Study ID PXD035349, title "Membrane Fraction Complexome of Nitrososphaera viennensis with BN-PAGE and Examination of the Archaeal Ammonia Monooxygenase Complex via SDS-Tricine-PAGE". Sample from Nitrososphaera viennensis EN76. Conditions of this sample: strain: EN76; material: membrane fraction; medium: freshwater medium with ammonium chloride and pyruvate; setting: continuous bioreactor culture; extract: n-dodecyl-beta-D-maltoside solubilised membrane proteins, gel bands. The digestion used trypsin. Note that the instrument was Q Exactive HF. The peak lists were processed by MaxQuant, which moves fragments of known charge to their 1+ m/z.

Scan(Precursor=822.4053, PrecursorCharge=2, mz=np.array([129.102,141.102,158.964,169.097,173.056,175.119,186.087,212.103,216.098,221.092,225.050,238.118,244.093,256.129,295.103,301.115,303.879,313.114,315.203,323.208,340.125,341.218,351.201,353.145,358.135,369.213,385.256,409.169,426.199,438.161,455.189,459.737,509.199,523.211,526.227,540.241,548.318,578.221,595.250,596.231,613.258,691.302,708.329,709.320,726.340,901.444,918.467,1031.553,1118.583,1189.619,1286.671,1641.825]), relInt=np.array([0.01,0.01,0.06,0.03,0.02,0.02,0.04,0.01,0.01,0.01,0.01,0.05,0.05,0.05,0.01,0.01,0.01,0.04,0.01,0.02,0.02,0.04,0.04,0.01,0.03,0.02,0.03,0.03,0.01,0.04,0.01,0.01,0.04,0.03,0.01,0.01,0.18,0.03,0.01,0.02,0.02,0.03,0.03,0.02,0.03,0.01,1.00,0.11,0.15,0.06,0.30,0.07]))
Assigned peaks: 175.119 y1 +R, 385.256 y3 +PI, 548.318 y4 +Y, 918.467 y8, 459.737 y8^2, 1031.553 y9 +I, 1118.583 y10 +S, 1189.619 y11 +A, 1286.671 y12 +P, 173.056 b2 +GD, 244.093 b3 +A, 358.135 b4 +N, 455.189 b5 +P, 526.227 b6 +A, 613.258 b7 +S, 726.340 b8 +I, 901.444 y8-NH3, 340.125 b4-H2O, 438.161 b5-NH3, 509.199 b6-NH3, 595.250 b7-H2O, 596.231 b7-NH3, 708.329 b8-H2O, 709.320 b8-NH3, 216.098 a3, 141.102 internal PA-CO, 169.097 internal PA, 186.087 internal AN, 212.103 internal NP, 238.118 internal PAS-H2O, 256.129 internal PAS, 301.115 internal DAN, 369.213 internal PASI
Hits:
1) GDANPASIPGTDYPIR 99%
Molecular formula: C71H110N20O25
Backbone bonds with an ion: 10 of 15
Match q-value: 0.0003
From protein: Putative signal peptidase I (NVIE_017480, A0A060HR70)
Species: Nitrososphaera viennensis
Order not shown by the fragments: G1-D2, P9-D12, P14-I15